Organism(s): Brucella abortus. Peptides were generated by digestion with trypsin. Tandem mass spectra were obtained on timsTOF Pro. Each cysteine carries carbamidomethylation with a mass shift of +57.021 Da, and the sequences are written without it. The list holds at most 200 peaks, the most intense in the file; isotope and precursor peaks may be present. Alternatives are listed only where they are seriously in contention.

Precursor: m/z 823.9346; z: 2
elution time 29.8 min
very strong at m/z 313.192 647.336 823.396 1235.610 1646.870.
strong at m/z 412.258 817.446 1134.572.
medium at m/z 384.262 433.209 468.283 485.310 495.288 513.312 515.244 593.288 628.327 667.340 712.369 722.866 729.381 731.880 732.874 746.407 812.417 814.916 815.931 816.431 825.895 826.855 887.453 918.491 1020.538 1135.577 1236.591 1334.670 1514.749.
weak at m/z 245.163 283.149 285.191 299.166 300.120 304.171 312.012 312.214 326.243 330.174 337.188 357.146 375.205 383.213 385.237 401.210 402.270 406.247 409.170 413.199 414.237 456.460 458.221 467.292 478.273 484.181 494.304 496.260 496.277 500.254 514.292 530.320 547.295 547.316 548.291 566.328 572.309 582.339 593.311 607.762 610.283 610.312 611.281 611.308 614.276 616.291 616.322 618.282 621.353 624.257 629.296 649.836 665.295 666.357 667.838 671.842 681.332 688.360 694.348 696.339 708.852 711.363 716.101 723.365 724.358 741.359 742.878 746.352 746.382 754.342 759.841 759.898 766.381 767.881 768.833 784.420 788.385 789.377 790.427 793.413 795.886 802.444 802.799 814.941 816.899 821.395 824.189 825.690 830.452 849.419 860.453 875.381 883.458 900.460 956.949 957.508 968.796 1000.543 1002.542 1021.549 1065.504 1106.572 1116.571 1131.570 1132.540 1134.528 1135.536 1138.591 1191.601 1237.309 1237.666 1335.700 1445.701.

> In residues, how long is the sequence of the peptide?
The peptide has 15 residues.

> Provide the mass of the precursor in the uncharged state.
Neutral mass = 2 × (m/z − 1.00728) = 1645.855 Da.

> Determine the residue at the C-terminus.
Arginine, symbol R.

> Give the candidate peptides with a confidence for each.
IAQVTDTTAVTLEER, almost certain

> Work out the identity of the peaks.
* 285.191 = a3
* 313.192 = b3
* 384.262 = a4
* 412.258 = b4
* 433.209 = y3
* 485.310 = a5
* 495.288 = b5-H2O
* 496.277 = b5-NH3
* 513.312 = b5
* 610.312 = b6-H2O
* 628.327 = b6
* 647.336 = y5
* 711.363 = b7-H2O
* 712.369 = b7-NH3
* 722.866 = y13-H2O++
* 723.365 = y13-H2O++ 13C
* 729.381 = b7
* 731.880 = y13++
* 746.407 = y6
* 812.417 = b8-H2O
* 814.941 = precursor-H2O++
* 817.446 = y7
* 883.458 = b9-H2O
* 918.491 = y8
* 1000.543 = b10
* 1116.571 = y10-H2O
* 1134.572 = y10
* 1135.577 = y10 13C
* 1235.610 = y11
* 1334.670 = y12
* 1445.701 = y13-NH3
* 1646.870 = precursor

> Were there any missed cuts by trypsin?
Missed cleavages: none.

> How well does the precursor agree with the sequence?
The error is +1.4 ppm, given a calculated m/z of 823.9334.

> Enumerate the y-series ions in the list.
y3, y5, y6, y7, y8, y10, y11, y12 and y13.